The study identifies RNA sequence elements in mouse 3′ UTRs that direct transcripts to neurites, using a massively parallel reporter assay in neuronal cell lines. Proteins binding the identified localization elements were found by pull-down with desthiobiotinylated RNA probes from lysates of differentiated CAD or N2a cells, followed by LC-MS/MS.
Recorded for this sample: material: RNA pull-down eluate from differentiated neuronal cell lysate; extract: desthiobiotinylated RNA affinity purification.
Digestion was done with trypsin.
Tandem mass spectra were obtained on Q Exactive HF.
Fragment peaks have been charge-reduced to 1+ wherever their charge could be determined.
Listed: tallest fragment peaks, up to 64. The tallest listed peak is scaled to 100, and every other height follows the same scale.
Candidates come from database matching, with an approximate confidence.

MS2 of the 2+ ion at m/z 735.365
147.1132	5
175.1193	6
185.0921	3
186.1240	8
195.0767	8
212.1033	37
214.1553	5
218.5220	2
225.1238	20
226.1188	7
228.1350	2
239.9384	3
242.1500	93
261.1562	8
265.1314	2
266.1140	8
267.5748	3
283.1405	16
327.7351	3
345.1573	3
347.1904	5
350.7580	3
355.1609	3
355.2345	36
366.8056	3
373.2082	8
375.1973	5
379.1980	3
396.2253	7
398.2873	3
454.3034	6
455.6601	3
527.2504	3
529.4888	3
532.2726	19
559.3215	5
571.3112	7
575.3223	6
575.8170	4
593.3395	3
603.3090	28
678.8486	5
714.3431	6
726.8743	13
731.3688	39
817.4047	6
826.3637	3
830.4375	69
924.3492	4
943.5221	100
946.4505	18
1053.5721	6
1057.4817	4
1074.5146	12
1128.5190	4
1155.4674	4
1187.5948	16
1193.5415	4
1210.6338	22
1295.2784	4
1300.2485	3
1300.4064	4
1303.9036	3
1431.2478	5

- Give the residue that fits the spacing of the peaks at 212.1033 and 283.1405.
  Gap of 71.0372 observed, consistent with residue mass 71.0371 for alanine (A).

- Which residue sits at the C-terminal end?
  That is lysine (K).

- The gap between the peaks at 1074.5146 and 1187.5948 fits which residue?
  The spacing comes out at 113.0802. That corresponds to leucine or isoleucine (L/I), residue mass 113.0841.

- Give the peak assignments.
  147.1132 = y1 | 195.0767 = b2-NH3 | 212.1033 = b2 | 261.1562 = y2 | 265.1314 = b3-H2O | 266.1140 = b3-NH3 | 283.1405 = b3 | 375.1973 = y3 | 379.1980 = b4-NH3 | 396.2253 = b4 | 559.3215 = y5 | 817.4047 = y7 | 946.4505 = y8 | 1057.4817 = y9-NH3 | 1074.5146 = y9 | 1187.5948 = y10

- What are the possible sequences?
  NPALQEEEALNNK
Assignment confidence: 99%

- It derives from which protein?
  CST complex subunit STN1 (Stn1, Q8K2X3), residues 194 to 206.

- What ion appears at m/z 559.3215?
  The signal at m/z 559.3215 is annotated y5: the last 5 residues (ALNNK), charge 1+.